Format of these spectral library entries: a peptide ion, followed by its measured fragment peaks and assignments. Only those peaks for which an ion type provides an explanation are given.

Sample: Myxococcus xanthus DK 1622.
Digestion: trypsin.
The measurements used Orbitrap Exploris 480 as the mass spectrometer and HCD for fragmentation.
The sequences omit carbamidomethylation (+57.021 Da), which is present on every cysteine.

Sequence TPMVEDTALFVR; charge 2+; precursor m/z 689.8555
274.187 = 5 (y2+); 312.138 = 11 (b3-H2O+);
328.169 = 9 (int PMV); 330.147 = 25 (b3+);
401.222 = 9 (a4+); 411.208 = 4 (b4-H2O+);
421.255 = 9 (y3+); 429.216 = 18 (b4+);
457.210 = 5 (int PMVE); 534.341 = 7 (y4+);
558.264 = 5 (b5+); 605.380 = 9 (y5+);
639.331 = 41 (y11++); 680.849 = 10 (precursor-H2O++);
706.425 = 23 (y6+); 821.451 = 37 (y7+);
932.477 = 6 (y8-H2O+); 950.494 = 100 (y8+);
1049.563 = 70 (y9+); 1180.602 = 48 (y10+)
ID confidence: 99%